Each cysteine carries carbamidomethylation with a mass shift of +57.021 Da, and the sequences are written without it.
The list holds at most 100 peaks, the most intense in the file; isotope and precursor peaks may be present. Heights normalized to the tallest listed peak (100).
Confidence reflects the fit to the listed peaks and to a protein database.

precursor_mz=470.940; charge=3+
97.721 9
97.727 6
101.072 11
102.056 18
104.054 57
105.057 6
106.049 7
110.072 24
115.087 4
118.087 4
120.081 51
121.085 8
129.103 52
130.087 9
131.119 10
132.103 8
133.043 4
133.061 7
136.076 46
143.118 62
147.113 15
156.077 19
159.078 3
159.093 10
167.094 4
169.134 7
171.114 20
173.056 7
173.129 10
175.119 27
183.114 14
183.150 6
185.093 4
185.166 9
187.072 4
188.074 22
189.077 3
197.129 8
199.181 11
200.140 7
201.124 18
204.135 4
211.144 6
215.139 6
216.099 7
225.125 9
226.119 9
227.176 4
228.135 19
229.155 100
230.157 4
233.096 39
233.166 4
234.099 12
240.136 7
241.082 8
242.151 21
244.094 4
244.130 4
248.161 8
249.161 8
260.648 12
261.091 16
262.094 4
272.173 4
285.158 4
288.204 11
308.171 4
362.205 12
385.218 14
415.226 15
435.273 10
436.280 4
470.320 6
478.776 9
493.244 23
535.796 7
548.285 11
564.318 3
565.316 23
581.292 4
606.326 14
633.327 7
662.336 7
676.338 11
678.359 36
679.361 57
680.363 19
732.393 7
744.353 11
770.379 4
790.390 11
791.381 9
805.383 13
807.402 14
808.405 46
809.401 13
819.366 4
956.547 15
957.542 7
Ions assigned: immonium Q = 101.072, y(1)-H2O = 129.103, y(1)-NH3 = 130.087, a(2) = 143.118, y(1) = 147.113, b(2) = 171.114, a(3) = 200.140, b(3) = 228.135, y(8)++ = 478.776, y(9)++ = 535.796, y(8) = 956.547, y(8) isotope = 957.542
Candidates:
  AVGLNPQIDDIKK [0.90]
Modified residues: none; Molecular formula: C62H107N17O20; Monoisotopic mass: 1409.7878 Da; Matched intensity: 17%; Organism: Nematostella vectensis; Order not shown by the fragments: A1-V2, P6-K12

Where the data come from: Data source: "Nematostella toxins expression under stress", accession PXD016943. The sample comes from Nematostella vectensis. Sample details: material: whole polyps (3 females pooled); strain: North Carolina population; treatment: control (20 °C, normal conditions). Digested with trypsin. MS instrument: Q Exactive | fragmentation: HCD.